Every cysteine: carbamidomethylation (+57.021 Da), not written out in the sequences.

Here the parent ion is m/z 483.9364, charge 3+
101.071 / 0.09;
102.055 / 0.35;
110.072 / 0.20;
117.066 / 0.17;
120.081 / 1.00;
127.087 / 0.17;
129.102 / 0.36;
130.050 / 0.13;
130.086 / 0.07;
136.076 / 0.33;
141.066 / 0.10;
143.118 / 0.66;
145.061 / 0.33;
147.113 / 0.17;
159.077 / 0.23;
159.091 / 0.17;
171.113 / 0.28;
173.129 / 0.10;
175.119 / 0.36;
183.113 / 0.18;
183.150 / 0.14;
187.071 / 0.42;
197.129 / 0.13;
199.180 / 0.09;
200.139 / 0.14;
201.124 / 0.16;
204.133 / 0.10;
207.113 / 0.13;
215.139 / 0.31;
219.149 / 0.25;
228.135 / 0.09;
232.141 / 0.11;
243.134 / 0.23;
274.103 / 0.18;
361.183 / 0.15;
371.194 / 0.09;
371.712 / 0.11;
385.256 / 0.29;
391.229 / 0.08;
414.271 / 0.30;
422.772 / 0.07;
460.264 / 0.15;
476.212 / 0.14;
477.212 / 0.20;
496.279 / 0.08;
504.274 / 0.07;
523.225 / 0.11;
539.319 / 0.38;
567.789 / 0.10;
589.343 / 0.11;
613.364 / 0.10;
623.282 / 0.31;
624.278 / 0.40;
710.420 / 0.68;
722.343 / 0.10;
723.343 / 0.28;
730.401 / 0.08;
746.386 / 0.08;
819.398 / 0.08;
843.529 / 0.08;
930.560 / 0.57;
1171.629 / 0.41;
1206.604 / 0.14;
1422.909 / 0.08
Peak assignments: Imm-E (102.055) | a2 (117.066) | Imm-F (120.081) | y1-18 (129.102) | y1-17 (130.086) | b2 (145.061) | y1 (147.113) | y2 (204.133) | b3 (274.103) | y4 (414.271) | y10^2 (539.319) | y8 (843.529) | y9 (930.560)
Suggested sequence: SGEVFSSTLKPIGK (99%)
PTMs: none | Precursor mass error: -0.1 ppm | Backbone bonds with an ion: 8 of 13 | Observed mass: 1448.787 Da

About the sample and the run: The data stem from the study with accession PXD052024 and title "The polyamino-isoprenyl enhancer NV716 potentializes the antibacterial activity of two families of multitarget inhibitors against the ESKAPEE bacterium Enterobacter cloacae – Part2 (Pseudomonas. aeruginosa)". Source organism: Pseudomonas aeruginosa BWHPSA046. Experimental condition: strain: PAO1; material: total cell lysate; extract: streptavidin enrichment of desthiobiotin-clicked proteins. Digested with trypsin. Recorded on Q Exactive Plus. Fragments with a clear isotope pattern were recalculated as singly charged ions.